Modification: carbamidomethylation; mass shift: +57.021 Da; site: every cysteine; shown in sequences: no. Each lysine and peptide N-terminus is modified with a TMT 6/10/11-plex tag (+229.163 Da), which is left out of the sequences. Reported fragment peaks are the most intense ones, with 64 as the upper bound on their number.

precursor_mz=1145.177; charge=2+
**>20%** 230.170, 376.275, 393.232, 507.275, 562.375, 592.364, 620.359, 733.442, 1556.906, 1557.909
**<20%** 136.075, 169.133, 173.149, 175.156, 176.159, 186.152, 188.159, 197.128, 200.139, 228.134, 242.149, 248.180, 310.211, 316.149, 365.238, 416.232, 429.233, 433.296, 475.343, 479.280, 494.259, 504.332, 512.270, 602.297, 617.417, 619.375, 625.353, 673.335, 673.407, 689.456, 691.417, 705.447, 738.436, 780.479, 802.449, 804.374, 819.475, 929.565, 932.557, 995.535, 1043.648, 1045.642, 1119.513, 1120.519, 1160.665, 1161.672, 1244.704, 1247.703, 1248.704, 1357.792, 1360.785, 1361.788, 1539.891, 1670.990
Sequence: YNIIPVLSDILQESVK (firm, 99%)
Modified residues: only the fixed ones
Molecular formula: C100[13C]8H179N21[15N]2O30
Calculated mass: 2288.3397 Da
Matched intensity: 89%
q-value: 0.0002
Source protein: V-type proton ATPase subunit H (Atp6v1h, Q8BVE3)
Position in protein: 263-278
Neutral mass: 2288.339 Da
Order not shown by the fragments: P5-V6
Peak identities: 376.28 y1, 475.34 y2, 562.38 y3, 691.42 y4, 819.48 y5, 932.56 y6, 1045.64 y7, 1160.67 y8, 1247.70 y9, 1360.79 y10, 1556.91 y12, 393.23 b1, 507.28 b2, 620.36 b3, 733.44 b4, 929.57 b6, 1244.70 b9, 1357.79 b10, 673.41 y4-H2O, 802.45 y5-NH3, 1539.89 y12-NH3, 365.24 a1, 479.28 a2, 592.36 a3, 705.45 a4, 169.13 int. PV-CO, 197.13 int. PV, 200.14 int. NI-CO, 228.13 int. NI, 242.15 int. LQ, 310.21 int. IPV, 316.15 int. LSD, 429.23 int. LSDI, 512.27 int. PVLSD, 625.35 int. PVLSDI, 136.08 imm(Y), 230.17 whole tag, 1161.67 y8 13C, 1248.70 y9 13C, 1361.79 y10 13C, 1557.91 y12 13C
Probably co-isolated: GEADAMSLDGGYLYIAGK/2 at m/z 1145.09, with 416.23 b2, 433.30 y2, 504.33 y3, 602.30 b4, 617.42 y4, 673.34 b5, 780.48 y5, 804.37 b6, 1119.51 b9

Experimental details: The sample analysed here came from Mus musculus. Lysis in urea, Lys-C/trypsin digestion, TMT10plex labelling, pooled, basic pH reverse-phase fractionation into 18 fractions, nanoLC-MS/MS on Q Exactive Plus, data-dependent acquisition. Experimental condition: material: primary lung fibroblasts; tmt channels: control, hypoosmotic, hyperosmotic, low temperature, high temperature (duplicates) mixed in one run. Protein digestion was performed with trypsin. The fragments were produced by HCD.